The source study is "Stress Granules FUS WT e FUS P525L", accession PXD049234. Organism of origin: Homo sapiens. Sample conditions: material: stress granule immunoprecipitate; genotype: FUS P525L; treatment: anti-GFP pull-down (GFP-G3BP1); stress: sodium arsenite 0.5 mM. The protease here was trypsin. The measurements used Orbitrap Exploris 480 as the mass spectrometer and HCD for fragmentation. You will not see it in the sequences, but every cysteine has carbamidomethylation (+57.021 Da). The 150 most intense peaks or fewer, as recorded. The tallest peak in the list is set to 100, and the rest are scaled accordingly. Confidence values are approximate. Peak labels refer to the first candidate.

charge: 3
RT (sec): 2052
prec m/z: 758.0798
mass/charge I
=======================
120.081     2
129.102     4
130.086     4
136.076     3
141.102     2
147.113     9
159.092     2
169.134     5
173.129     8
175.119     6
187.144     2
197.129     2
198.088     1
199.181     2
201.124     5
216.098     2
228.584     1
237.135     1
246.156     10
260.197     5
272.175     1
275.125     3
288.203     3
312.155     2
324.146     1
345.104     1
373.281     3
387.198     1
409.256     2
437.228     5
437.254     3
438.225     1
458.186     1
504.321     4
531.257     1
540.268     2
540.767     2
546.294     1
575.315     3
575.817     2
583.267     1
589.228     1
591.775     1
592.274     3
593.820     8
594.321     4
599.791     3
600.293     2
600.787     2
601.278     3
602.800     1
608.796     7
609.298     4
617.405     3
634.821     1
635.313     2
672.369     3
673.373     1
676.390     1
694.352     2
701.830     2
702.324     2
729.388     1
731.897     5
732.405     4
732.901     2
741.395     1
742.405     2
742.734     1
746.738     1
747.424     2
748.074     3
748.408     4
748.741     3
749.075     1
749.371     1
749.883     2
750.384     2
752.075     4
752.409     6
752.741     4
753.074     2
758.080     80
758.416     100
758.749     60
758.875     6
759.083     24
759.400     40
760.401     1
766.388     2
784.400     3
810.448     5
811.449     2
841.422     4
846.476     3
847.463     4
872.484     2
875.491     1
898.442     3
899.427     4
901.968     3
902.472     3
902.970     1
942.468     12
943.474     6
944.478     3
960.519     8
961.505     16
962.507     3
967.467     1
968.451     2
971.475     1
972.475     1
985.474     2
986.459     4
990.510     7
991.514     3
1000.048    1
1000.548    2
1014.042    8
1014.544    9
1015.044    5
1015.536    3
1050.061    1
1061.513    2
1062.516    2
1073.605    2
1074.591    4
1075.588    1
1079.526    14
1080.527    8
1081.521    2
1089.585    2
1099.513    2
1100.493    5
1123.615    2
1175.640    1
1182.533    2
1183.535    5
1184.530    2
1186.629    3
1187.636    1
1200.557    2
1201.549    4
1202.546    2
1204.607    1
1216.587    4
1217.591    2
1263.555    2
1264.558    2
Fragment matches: 175.12 is y1 +R; 246.16 is y2 +A; 575.32 is y5 +SLE; 672.37 is y6 +P; 872.48 is y8 +LS; 731.90 is y14 2+; 901.97 is y17 2+ +PQD; 810.45 is b7; 1014.04 is b19 2+; 741.40 is y7-H2O; 199.18 is a2; 752.08 is prec-H2O 3+; 758.08 is prec 3+; 673.37 is y6 isotope; 752.41 is prec-H2O 3+ isotope; 752.74 is prec-H2O 3+ 2nd isotope; 753.07 is prec-H2O 3+ 3rd isotope; 758.42 is prec 3+ isotope; 758.75 is prec 3+ 2nd isotope; 759.08 is prec 3+ 3rd isotope; 811.45 is b7 isotope; 902.47 is y17 2+ isotope; 902.97 is y17 2+ 2nd isotope; 1014.54 is b19 2+ isotope; 1015.04 is b19 2+ 2nd isotope
Peptide candidates:
- LLSRPQDALEGVVLSPSLEAR plus a sodium ion in place of a proton (+21.982 Da), site not determined: uncertain, 40%